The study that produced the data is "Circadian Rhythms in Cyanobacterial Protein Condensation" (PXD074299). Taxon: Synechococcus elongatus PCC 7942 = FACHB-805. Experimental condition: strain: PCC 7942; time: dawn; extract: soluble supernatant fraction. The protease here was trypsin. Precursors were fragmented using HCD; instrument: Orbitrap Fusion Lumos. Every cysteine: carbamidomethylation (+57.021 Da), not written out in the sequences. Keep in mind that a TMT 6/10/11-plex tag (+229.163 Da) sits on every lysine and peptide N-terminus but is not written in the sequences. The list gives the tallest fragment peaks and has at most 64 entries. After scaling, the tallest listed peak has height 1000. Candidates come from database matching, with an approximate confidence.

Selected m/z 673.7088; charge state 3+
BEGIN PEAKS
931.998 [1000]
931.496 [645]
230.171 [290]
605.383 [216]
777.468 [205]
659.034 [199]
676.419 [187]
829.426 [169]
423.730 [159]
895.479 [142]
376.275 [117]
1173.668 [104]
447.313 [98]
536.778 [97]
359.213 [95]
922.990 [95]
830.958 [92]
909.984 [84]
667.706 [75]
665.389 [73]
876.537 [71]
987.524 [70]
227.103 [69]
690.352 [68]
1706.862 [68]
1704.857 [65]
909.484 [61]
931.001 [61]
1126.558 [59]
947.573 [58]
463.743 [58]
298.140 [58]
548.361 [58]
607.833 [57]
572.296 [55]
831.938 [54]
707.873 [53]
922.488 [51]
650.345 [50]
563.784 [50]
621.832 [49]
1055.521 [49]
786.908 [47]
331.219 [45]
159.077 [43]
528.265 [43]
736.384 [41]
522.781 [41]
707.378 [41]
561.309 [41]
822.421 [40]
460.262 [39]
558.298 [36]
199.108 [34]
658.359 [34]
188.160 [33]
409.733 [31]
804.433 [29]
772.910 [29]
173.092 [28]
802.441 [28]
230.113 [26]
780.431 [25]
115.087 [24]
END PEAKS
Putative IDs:
* ETTERPEAVTAGTAK 99%
Molecular formula: C80[13C]8H149N21[15N]2O30
Monoisotopic mass: 2018.1050 Da
Error: -0.2 ppm
Share of listed intensity explained: 51%
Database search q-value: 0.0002
Protein match: UDP-N-acetylglucosamine 2-epimerase (non-hydrolyzing) (Synpcc7942_0552, Q31QT5)
Measured neutral mass: 2018.105 Da
Explained peaks:
BEGIN PEAKS
931.998 [1000] [?]
931.496 [645] [?]
230.171 [290] [tag ion]
605.383 [216] [y4]
777.468 [205] [y6]
659.034 [199] [?]
676.419 [187] [y5]
829.426 [169] [b5-NH3]
423.730 [159] [b5++]
895.479 [142] [?]
376.275 [117] [y1]
1173.668 [104] [y10]
447.313 [98] [y2]
536.778 [97] [b7++]
359.213 [95] [b1]
922.990 [95] [?]
830.958 [92] [y14++]
909.984 [84] [?]
667.706 [75] [p-H2O+++]
665.389 [73] [y11++]
876.537 [71] [y7]
987.524 [70] [?]
227.103 [69] [internal-PE]
690.352 [68] [b4]
1706.862 [68] [?]
1704.857 [65] [?]
909.484 [61] [?]
931.001 [61] [?]
1126.558 [59] [b8-NH3]
947.573 [58] [y8]
463.743 [58] [b6-NH3++]
298.140 [58] [internal-PEA]
548.361 [58] [y3]
607.833 [57] [?]
572.296 [55] [b8++]
831.938 [54] [?]
707.873 [53] [b11++]
922.488 [51] [?]
650.345 [50] [?]
563.784 [50] [b8-NH3++]
621.832 [49] [b9++]
1055.521 [49] [b7-NH3]
786.908 [47] [b13++]
331.219 [45] [a1]
159.077 [43] [internal-GT]
528.265 [43] [b7-NH3++]
736.384 [41] [b12++]
522.781 [41] [?]
707.378 [41] [?]
561.309 [41] [b3]
822.421 [40] [b14++]
460.262 [39] [b2]
558.298 [36] [?]
199.108 [34] [internal-PE-CO]
658.359 [34] [?]
188.160 [33] [?]
409.733 [31] [?]
804.433 [29] [?]
772.910 [29] [?]
173.092 [28] [internal-TA]
802.441 [28] [?]
230.113 [26] [internal-TAG]
780.431 [25] [y13++]
115.087 [24] [?]
END PEAKS